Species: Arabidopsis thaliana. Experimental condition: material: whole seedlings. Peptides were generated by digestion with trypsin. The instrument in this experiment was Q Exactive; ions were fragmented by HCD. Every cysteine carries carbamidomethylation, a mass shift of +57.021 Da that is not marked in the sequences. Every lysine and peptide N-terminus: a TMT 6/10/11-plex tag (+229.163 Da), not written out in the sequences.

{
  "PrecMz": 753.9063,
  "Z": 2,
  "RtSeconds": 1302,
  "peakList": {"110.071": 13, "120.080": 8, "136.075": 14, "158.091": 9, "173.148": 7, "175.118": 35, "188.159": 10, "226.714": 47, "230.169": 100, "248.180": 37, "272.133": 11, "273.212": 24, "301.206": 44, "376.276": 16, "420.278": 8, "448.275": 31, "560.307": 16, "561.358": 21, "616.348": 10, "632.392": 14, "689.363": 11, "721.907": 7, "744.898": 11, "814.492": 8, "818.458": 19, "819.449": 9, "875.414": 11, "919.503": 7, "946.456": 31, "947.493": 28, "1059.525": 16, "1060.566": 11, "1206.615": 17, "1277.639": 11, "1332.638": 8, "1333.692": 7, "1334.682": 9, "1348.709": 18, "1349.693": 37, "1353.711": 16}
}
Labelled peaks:
m/z 175.12: y1 +R
m/z 560.31: y5
m/z 689.36: y6 +E
m/z 875.41: y8 +GE
m/z 946.46: y9 +A
m/z 1059.53: y10 +I
m/z 1206.62: y11 +F
m/z 301.21: b1 +A
m/z 448.28: b2 +F
m/z 561.36: b3 +I
m/z 632.39: b4 +A
m/z 818.46: b6 +GE
m/z 947.49: b7 +E
m/z 1060.57: b8 +I
m/z 158.09: y1-NH3
m/z 272.13: y2-NH3
m/z 273.21: a1
m/z 420.28: a2
m/z 919.50: a7
m/z 744.90: prec-H2O++
m/z 120.08: immonium F
m/z 230.17: cleaved tag
m/z 819.45: b6 isotope
Possible identities:
- AFIAGEEISANR, near certain, 99%
Calculated mass: 1505.8041 Da; Precursor error: -4.0 ppm; Explained intensity: 64%; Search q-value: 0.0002; Observed mass: 1505.798 Da; Residues whose order the peaks leave open: G5-E6, S9-N11